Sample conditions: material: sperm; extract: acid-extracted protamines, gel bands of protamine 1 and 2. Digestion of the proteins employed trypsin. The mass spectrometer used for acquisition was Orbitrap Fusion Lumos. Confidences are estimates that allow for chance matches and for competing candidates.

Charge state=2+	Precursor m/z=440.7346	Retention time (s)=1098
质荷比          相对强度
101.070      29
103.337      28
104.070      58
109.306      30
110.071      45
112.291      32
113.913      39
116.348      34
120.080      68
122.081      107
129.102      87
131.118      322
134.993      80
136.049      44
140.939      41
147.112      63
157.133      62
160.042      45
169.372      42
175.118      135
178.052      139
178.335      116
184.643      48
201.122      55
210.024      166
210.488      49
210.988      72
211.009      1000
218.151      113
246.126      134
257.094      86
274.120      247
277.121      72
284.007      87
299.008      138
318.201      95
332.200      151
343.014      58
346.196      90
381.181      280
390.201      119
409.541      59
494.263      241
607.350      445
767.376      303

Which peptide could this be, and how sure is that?
#1 LC[+57.0215]LIM[+31.9898]AK, probability 0.90

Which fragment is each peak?
m/z 129.10: y1-18
m/z 147.11: y1
m/z 201.12: y2-17
m/z 218.15: y2
m/z 246.13: a2
m/z 274.12: b2
m/z 381.18: y3
m/z 494.26: y4
m/z 607.35: y5
m/z 767.38: y6